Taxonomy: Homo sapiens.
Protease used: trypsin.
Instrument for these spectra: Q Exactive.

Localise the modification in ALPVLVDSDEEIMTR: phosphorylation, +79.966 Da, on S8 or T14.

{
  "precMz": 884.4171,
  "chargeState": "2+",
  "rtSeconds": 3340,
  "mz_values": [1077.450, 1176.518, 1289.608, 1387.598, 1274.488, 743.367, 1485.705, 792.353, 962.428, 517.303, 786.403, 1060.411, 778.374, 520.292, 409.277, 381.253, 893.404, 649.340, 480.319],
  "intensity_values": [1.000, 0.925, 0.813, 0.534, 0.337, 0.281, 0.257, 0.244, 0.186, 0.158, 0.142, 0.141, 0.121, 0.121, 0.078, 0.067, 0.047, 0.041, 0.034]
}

The site is S8, that is, ALPVLVDS[+79.9663]DEEIMTR. y4 at 520.292, y6 at 778.374 and y7 at 893.404 can be matched with the modification on S8, but not with it on T14.

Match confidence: secure
Assigned peaks: 520.292 -> y4 | 649.340 -> y5 | 778.374 -> y6 | 893.404 -> y7 | 1060.411 -> y8 | 1274.488 -> y10 | 1387.598 -> y11 | 792.353 -> y13(2+) | 381.253 -> b4 | 962.428 -> y8-98 | 1077.450 -> y9-98 | 1176.518 -> y10-98 | 1289.608 -> y11-98 | 1485.705 -> y13-98 | 743.367 -> y13-98(2+)